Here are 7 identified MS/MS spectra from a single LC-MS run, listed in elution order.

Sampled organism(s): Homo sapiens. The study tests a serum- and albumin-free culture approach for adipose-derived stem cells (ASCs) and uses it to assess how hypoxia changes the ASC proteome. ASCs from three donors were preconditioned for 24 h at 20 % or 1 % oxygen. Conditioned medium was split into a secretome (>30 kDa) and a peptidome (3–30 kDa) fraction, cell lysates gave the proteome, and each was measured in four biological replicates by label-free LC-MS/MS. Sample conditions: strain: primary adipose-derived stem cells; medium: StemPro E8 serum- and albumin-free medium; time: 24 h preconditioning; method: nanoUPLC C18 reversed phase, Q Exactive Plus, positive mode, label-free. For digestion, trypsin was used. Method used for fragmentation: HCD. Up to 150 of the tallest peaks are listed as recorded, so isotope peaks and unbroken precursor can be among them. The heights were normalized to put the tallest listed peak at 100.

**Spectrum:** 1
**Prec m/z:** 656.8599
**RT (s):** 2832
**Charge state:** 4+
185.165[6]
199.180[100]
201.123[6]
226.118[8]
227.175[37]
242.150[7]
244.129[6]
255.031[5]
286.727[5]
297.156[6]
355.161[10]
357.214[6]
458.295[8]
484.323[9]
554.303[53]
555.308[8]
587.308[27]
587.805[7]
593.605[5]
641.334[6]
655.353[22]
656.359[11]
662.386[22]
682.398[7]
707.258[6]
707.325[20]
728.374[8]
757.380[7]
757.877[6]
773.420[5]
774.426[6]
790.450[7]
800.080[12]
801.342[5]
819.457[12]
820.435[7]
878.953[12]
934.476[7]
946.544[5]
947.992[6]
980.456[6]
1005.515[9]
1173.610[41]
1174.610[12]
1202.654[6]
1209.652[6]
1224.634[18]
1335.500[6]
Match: LLSGVLFHSSPALQPAADHKPGPGAR via the M+1 peak, probability 0.90
Fragment annotation:
- a2, 199.180
- y6, 554.303
- y12, 1173.610
- b2, 227.175
- y12++, 587.308
- y18++, 878.953
- y8, 819.457
- y12 13C, 1174.610
- internal PAAD, 355.161
- y10, 1005.515
- y6 13C, 555.308
- internal QP, 226.118
- y7, 682.398
- y9, 934.476
- internal LQ, 242.150
- y12++ 13C, 587.805
- b15++, 774.426
- internal SGV, 244.129
- internal LS, 201.123
- internal QPA, 297.156
- internal LSGV, 357.214
- b12, 1209.652

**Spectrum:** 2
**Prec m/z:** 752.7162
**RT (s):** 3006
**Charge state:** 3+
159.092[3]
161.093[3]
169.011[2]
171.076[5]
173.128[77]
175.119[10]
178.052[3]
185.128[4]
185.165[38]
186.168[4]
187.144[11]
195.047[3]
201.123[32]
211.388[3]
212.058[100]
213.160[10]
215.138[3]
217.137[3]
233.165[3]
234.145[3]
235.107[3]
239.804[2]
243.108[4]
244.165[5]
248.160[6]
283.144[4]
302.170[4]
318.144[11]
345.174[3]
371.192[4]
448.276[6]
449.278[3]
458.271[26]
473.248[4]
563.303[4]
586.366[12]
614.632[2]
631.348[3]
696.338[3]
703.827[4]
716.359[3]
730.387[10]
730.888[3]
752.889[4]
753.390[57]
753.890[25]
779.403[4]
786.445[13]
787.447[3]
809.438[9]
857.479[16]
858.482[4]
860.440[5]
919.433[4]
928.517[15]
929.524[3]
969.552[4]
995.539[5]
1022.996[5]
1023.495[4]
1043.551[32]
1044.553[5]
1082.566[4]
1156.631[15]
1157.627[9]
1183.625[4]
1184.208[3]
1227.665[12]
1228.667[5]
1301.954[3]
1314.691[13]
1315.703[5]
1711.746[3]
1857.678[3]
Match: TVTSFYNQSAIDAAAEKPSVR via the M+1 peak, probability 0.90
Fragment annotation:
- a2, 173.128
- b2, 201.123
- y10, 1043.551
- y4, 458.271
- y8, 857.479
- y11, 1156.631
- y9, 928.517
- y7, 786.445
- y13, 1314.691
- y5, 586.366
- y12, 1227.665
- y1, 175.119
- y11 13C, 1157.627
- y12 13C, 1228.667
- y10 13C, 1044.553
- y16++, 860.440
- y13 13C, 1315.703
- b3, 302.170
- internal AI, 185.128
- internal NQ, 243.108
- b4-H2O, 371.192
- y8 13C, 858.482
- internal SF, 235.107
- y7 13C, 787.447
- y9 13C, 929.524

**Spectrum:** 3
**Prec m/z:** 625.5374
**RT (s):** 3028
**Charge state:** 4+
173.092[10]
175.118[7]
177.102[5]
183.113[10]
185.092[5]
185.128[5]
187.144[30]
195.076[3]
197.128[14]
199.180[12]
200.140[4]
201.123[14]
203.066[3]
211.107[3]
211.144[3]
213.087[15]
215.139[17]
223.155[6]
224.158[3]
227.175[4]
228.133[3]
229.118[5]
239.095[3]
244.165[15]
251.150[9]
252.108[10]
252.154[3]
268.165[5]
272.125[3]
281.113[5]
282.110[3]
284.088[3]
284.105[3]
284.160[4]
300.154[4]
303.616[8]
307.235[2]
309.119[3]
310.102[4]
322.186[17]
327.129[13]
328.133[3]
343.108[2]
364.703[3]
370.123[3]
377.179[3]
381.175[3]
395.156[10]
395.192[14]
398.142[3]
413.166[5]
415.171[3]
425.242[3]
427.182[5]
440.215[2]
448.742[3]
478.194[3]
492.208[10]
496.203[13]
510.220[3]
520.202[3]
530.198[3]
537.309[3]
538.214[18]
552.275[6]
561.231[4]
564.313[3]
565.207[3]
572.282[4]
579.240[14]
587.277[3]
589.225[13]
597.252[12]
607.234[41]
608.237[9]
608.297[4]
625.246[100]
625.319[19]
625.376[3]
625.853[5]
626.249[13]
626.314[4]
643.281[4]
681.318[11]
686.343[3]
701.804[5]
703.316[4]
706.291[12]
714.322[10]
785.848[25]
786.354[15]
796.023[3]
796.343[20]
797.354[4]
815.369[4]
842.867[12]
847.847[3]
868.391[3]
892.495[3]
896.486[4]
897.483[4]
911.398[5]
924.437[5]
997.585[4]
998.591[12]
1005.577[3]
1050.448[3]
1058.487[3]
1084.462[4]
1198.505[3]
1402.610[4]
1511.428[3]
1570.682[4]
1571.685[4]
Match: LTALDYHNPAGFNC[Carbamidomethyl]KDETEFR via the M+1 peak, probability 0.90
Fragment annotation:
- a2, 187.144
- y13++, 785.848
- y6, 796.343
- b2, 215.139
- y2, 322.186
- y13++ 13C, 786.354
- b2-H2O, 197.128
- y14++, 842.867
- y5, 681.318
- y1, 175.118
- y4, 552.275
- y11++, 701.804
- y7, 924.437
- b3-H2O, 268.165
- y15++, 911.398
- y13 13C, 1571.685
- internal ALD, 300.154
- y8, 1084.462
- y13, 1570.682
- y11, 1402.610
- y17++, 1050.448
- y9, 1198.505
- internal YHN, 415.171
- internal DYHN, 530.198

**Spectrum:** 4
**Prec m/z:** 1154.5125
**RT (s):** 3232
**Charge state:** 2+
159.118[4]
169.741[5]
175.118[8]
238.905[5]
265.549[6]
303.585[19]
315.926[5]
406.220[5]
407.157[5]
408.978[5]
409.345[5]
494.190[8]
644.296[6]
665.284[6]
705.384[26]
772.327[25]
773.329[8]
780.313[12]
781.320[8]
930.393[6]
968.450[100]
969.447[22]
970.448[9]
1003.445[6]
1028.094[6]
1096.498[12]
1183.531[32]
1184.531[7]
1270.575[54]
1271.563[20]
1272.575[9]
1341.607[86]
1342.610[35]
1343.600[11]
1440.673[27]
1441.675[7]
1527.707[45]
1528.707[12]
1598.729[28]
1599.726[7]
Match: DSFGSSQASVASSQPVSSEMYR via the M+1 peak, probability 0.90
Fragment annotation:
- y8, 968.450
- y12, 1341.607
- y11, 1270.575
- y14, 1527.707
- y12 13C, 1342.610
- y10, 1183.531
- y15, 1598.729
- y13, 1440.673
- y6, 772.327
- y8 13C, 969.447
- b8, 780.313
- y14 13C, 1528.707
- y9, 1096.498
- y8 13C2, 970.448
- b8 13C, 781.320
- b5, 494.190
- y6 13C, 773.329
- y1, 175.118
- y15 13C, 1599.726
- y10 13C, 1184.531
- y13 13C, 1441.675
- b4, 407.157

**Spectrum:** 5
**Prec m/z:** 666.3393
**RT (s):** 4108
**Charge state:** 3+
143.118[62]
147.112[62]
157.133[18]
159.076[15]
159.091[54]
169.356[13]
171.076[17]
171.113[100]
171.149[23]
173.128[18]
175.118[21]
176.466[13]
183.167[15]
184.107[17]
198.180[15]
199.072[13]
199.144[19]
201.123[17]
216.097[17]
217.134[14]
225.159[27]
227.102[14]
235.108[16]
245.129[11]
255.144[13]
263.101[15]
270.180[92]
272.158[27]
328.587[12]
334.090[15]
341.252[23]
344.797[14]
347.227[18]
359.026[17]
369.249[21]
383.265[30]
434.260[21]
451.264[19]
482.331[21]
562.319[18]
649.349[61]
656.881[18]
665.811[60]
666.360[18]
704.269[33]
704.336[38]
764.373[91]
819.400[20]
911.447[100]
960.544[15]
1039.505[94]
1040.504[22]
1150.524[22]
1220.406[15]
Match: VAVVLMDTQGAFDSQSTVK via the M+1 peak, probability 0.90
Fragment annotation:
- y8, 911.447
- b2, 171.113
- y10, 1039.505
- b3, 270.180
- y7, 764.373
- y1, 147.112
- a2, 143.118
- y6, 649.349
- internal AVVL, 383.265
- a4, 341.252
- internal VV-CO, 171.149
- y11-NH3, 1150.524
- y10 13C, 1040.504
- b4, 369.249
- y4, 434.260
- b5, 482.331
- internal VV, 199.144
- y3, 347.227
- y5, 562.319
- internal TV-CO, 173.128
- internal TV, 201.123
- internal SQ, 216.097
- internal FD-CO, 235.108
- internal FD, 263.101
- internal LM-CO, 217.134
- internal LM, 245.129

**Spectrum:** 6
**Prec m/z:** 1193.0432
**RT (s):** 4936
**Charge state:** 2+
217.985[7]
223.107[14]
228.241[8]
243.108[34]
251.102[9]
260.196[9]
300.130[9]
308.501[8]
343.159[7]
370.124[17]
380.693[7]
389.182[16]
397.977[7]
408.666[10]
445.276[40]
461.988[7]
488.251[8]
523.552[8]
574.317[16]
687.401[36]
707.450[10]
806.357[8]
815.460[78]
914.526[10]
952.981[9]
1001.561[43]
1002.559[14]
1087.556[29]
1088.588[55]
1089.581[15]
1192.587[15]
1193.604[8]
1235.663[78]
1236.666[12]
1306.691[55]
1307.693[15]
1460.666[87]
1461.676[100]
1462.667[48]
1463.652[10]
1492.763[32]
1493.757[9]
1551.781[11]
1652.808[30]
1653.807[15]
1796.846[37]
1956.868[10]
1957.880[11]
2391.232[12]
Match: NQGQC[Carbamidomethyl]GSC[Carbamidomethyl]WAFSSVGALEGQLK via the M+1 peak, probability 0.90
Fragment annotation:
- y12, 1235.663
- y8, 815.460
- y11, 1088.588
- y13, 1306.691
- y10, 1001.561
- y4, 445.276
- y17, 1796.846
- y6, 687.401
- b2, 243.108
- y14, 1492.763
- y15, 1652.808
- y5, 574.317
- y13 13C, 1307.693
- y15 13C, 1653.807
- y10 13C, 1002.559
- y12 13C, 1236.666
- y9, 914.526
- y2, 260.196
- y14 13C, 1493.757
- b3, 300.130

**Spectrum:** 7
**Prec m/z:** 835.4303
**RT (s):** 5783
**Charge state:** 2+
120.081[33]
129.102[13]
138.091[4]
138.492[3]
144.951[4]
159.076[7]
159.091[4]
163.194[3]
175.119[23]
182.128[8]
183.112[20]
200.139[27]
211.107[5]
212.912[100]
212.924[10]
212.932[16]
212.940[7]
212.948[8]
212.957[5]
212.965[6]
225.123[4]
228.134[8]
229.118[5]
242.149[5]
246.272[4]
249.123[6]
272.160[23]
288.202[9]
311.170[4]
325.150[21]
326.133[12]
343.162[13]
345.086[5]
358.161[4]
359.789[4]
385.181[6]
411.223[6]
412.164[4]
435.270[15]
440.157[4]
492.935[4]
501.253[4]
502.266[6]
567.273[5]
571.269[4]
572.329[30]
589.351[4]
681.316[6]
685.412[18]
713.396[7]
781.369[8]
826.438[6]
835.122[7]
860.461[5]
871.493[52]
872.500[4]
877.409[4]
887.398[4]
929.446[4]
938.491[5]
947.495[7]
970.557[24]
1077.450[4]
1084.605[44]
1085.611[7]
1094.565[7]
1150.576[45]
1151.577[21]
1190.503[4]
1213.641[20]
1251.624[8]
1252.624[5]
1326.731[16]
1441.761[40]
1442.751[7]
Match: QVDLENVWLHFIR via the M+1 peak, probability 0.90
Fragment annotation:
- y6, 871.493
- y8, 1084.605
- y11, 1441.761
- immonium F, 120.081
- y4, 572.329
- a2, 200.139
- y7, 970.557
- y1, 175.119
- b3-H2O, 325.150
- y9, 1213.641
- y5, 685.412
- y10, 1326.731
- y3, 435.270
- b3, 343.162
- b3-NH3, 326.133
- y2, 288.202
- b2, 228.134
- b7-NH3, 781.369
- y8 13C, 1085.611
- b6-H2O, 681.316
- parent-NH3++, 826.438
- internal DL, 229.118
- b5-H2O, 567.273
- b2-NH3, 211.107
- internal DLE, 358.161
- immonium W, 159.091
- y6 13C, 872.500